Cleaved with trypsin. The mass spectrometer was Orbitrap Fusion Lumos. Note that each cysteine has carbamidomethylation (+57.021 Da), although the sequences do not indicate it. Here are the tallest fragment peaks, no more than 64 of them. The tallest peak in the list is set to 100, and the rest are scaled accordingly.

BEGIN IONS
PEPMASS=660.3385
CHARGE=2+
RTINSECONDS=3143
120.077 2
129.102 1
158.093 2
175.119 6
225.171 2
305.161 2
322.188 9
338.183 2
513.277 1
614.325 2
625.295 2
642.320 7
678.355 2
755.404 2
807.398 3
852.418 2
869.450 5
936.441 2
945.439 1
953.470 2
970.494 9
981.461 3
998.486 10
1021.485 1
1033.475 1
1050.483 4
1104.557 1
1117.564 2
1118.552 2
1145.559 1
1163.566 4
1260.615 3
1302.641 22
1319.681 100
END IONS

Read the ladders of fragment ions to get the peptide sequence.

Precursor record: m/z 660.3385 | charge 2+ | neutral mass 1318.662 Da.

Stepping through the y ions from the C-terminus, beginning from water plus a proton (19.018):
y1 175.119: +156.101 = R
y2 322.188: +147.069 = F
y? 678.355: +356.167 = residues left unassigned
y? 807.398: +129.043 = E
y? 936.441: +129.043 = E
y? 1050.483: +114.042 = N
y? 1163.566: +113.083 = L/I
Intact peptide (MH+) less the final y ion: 156.10 = R

b ions read from the N-terminal end; the starting point is a proton (1.007):
b? 513.277: +512.270 = residues left unassigned
b? 642.320: +129.043 = E
b? 755.404: +113.084 = L/I
b? 869.450: +114.046 = N
b? 998.486: +129.036 = E
b? 1145.559: +147.073 = F
MH+ minus water minus the last b ion: 156.10 = R

So the match is RLNEEINEFR, and its mass works out to 1318.663 Da. The ladders do not distinguish L from I.

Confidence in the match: secure, 99%
Peak labels:
175.12,y1
322.19,y2
678.36,y5
807.40,y6
936.44,y7
1050.48,y8
1163.57,y9
513.28,b4
642.32,b5
755.40,b6
869.45,b7
998.49,b8
1145.56,b9
158.09,y1-NH3
305.16,y2-NH3
625.30,b5-NH3
852.42,b7-NH3
981.46,b8-NH3
614.33,a5
970.49,a8
1117.56,a9